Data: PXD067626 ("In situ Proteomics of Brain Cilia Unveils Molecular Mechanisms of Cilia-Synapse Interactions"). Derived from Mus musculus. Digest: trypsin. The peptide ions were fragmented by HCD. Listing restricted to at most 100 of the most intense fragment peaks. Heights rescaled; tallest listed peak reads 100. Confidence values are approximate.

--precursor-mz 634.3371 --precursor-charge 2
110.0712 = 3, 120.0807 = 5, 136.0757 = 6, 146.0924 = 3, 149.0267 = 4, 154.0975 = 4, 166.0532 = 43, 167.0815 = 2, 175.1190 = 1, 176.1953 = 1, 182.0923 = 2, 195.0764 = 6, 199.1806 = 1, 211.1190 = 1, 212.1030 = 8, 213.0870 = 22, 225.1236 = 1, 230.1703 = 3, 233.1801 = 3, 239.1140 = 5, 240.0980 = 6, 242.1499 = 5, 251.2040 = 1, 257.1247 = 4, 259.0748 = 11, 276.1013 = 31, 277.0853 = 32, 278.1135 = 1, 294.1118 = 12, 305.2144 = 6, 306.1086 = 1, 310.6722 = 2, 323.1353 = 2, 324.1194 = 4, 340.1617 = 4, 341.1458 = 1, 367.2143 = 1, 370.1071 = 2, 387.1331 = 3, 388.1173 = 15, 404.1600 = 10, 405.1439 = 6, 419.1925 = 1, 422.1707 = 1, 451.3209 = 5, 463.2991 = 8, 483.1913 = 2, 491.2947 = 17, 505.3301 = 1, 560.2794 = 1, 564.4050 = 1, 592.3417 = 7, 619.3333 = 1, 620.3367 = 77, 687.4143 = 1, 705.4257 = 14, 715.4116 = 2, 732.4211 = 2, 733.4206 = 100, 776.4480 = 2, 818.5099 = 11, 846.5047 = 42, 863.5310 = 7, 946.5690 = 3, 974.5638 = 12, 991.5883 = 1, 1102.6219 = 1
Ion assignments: b3 (733.4206); b2 (620.3367); y1 (166.0532); b4 (846.5047); y2-NH3 (277.0853); y2-H2O (276.1013); b1 (491.2947); a3 (705.4257); b5 (974.5638); y2 (294.1118); a4 (818.5099); y3-H2O (404.1600); a1 (463.2991); a2 (592.3417); cleaved tag (305.2144); y3-NH3 (405.1439); int(LQ) (242.1499); int(QQ) (257.1247); a5 (946.5690); b3-H2O (715.4116); y3 (422.1707); b6 (1102.6219)
Putative IDs:
* [TMTpro]-WELLQQM[Oxidation] (99%)
Modifications: a TMTpro tag on the N-terminus and oxidation on M7
Elemental formula: C51[13C]7H91N11[15N]2O16S
Calculated monoisotopic mass: 1266.6603 Da
Mass error: -0.5 ppm
Intensity explained: 73%
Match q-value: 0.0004
Neutral mass: 1266.660 Da
Specificity: one end was not made by the enzyme
Stretches of unproven order: none